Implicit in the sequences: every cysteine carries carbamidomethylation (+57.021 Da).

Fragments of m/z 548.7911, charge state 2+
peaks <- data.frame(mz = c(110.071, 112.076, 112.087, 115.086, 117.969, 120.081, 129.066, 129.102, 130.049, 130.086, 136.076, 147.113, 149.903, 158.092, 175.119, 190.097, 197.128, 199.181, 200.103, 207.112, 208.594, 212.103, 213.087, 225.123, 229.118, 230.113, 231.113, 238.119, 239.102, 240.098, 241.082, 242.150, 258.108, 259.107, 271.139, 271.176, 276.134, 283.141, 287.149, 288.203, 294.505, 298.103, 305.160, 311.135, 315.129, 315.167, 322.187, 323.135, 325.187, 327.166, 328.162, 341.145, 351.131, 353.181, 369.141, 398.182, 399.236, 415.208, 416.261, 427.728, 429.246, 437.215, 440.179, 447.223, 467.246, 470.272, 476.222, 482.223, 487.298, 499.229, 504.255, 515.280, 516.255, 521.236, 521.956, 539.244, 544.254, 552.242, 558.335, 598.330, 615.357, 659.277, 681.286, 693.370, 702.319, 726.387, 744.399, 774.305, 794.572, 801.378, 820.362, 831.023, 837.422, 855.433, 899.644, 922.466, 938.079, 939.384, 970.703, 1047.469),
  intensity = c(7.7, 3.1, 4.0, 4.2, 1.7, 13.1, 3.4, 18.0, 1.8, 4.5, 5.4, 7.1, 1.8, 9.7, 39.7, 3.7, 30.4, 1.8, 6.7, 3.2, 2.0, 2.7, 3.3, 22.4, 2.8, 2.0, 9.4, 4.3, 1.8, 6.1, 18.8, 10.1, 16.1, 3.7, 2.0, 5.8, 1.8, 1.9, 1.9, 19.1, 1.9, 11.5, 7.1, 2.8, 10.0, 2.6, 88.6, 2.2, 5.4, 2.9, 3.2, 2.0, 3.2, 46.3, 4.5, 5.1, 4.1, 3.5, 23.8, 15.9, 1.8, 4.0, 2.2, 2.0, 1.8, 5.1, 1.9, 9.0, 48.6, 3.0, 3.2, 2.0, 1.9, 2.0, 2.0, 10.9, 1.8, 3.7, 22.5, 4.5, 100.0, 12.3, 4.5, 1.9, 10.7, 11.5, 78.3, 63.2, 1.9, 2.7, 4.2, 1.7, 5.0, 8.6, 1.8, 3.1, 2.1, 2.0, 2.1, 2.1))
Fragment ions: imm R-NH3 at 112.087, GA internal at 129.066, y1-NH3 at 158.092, y1 at 175.119, a2 at 197.128, AQ internal at 200.103, b2-H2O at 207.112, b2 at 225.123, QE-CO internal at 230.113, QE-H2O internal at 240.098, LQ internal at 242.150, QE internal at 258.108, AAQ internal at 271.139, y2-NH3 at 271.176, y2 at 288.203, QEG internal at 315.129, a3 at 325.187, GAAQ internal at 328.162, b3 at 353.181, y3-NH3 at 399.236, y3 at 416.261, y8-H2O 2+ at 427.728, y4-NH3 at 470.272, b4 at 482.223, y4 at 487.298, b5-H2O at 521.236, b5 at 539.244, y5 at 558.335, y6-NH3 at 598.330, y6 at 615.357, y7-H2O at 726.387, y7 at 744.399, y8-NH3 at 855.433, b9 at 922.466
Sequence: (-17.03)-QLQEGAAQLR (0.99)
PTMs: cyclisation to pyroglutamate on the N-terminus
Chemical formula: C46H77N15O16
Precursor error: +0.3 ppm
Share of listed intensity explained: 59%
Backbone bonds with an ion: 8 of 9
Taxon: Homo sapiens
Neutral mass: 1095.568 Da
Residues whose order the peaks leave open: Q1-L2

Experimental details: The sample derives from Homo sapiens. Conditions of this sample: clinical group: histologically normal; time: adult; material: frontal cortex; extract: basic reversed-phase peptide fractionation; method: basic reversed-phase fractionation, LTQ Orbitrap Elite; fraction: 09. Protease used: trypsin. Precursor fragmentation: HCD.